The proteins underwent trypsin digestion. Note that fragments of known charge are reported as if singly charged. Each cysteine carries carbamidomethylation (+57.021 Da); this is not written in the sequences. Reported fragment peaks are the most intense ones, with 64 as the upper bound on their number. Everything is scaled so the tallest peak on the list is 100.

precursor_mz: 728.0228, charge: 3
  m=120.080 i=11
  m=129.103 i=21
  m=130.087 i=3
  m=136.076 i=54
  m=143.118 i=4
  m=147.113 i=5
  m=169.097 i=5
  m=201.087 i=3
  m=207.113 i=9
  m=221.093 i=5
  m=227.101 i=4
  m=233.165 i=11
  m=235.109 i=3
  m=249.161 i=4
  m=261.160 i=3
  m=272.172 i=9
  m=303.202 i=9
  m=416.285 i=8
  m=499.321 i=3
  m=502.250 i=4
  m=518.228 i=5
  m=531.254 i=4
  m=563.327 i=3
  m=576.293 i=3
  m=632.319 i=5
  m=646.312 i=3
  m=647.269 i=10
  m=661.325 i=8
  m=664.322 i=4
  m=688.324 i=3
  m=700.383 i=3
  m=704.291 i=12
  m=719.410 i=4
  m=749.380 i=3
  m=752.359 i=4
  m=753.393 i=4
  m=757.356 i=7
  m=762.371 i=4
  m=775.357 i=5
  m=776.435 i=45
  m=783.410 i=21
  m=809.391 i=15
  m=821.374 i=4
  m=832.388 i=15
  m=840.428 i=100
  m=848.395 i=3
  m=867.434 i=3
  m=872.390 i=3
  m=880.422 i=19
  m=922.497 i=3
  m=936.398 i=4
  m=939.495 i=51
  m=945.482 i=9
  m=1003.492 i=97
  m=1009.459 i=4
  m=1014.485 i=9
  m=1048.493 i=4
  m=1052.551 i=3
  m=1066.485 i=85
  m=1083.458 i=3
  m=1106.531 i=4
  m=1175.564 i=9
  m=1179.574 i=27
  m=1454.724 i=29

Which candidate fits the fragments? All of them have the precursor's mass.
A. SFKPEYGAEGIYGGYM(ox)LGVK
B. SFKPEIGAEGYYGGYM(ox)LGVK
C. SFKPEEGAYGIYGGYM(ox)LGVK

SFKPEYGAEGIYGGYM(ox)LGVK, candidate A. Ion matches (b and y): 15 for A, 10 for B and 13 for C.

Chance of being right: 99%
Peak identities: Imm-F at 120.080, y1-H2O at 129.103, y1-NH3 at 130.087, Imm-Y at 136.076, y1 at 147.113, int. AE at 201.087, a2 at 207.113, int. YG at 221.093, int. PE at 227.101, b2 at 235.109, y3 at 303.202, y4 at 416.285, y5-CH4SO at 499.321, y9 2+ at 502.250, int. PEYGA at 518.228, y5 at 563.327, int. PEYGAE at 647.269, y7-CH4SO at 719.410, b6 at 752.359, y8-CH4SO at 776.435, y7 at 783.410, b7 at 809.391, y8 at 840.428, b8 at 880.422, y9-CH4SO at 939.495, y9 at 1003.492, b9 at 1009.459, b10-H2O at 1048.493, b10 at 1066.485, b11 at 1179.574